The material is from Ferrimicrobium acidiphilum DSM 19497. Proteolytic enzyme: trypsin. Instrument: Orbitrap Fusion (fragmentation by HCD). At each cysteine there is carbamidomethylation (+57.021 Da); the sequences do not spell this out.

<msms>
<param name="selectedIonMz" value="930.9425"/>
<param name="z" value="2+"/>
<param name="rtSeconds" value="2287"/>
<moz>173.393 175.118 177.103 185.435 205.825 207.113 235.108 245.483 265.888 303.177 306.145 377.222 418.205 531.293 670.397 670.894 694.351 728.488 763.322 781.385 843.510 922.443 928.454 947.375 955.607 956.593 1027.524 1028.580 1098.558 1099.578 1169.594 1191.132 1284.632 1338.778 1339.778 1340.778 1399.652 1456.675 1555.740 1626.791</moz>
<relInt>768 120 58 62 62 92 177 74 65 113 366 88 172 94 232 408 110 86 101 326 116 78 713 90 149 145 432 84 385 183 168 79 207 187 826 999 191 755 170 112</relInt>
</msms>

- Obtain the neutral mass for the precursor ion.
  The value is 1859.870 Da, the product of (m/z − 1.00728) and 2.

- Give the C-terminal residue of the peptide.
  Arginine, R.

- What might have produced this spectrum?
  AYAVGDDAAVFSYLN[Deamidated]GAR - very high

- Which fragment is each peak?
  175.118 (y1), 303.177 (y3), 418.205 (y4), 531.293 (y5), 694.351 (y6), 781.385 (y7), 928.454 (y8), 1027.524 (y9), 1098.558 (y10), 1169.594 (y11), 1284.632 (y12), 1399.652 (y13), 1456.675 (y14), 1555.740 (y15), 1626.791 (y16), 235.108 (b2), 306.145 (b3), 763.322 (b8), 207.113 (a2)

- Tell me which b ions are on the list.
  b2, b3 and b8.

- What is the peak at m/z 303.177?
  What appears at m/z 303.177 is y3, namely the last 3 residues (GAR), charge 1+.

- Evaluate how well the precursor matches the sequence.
  The computed m/z is 930.9418; the error is therefore +0.8 ppm.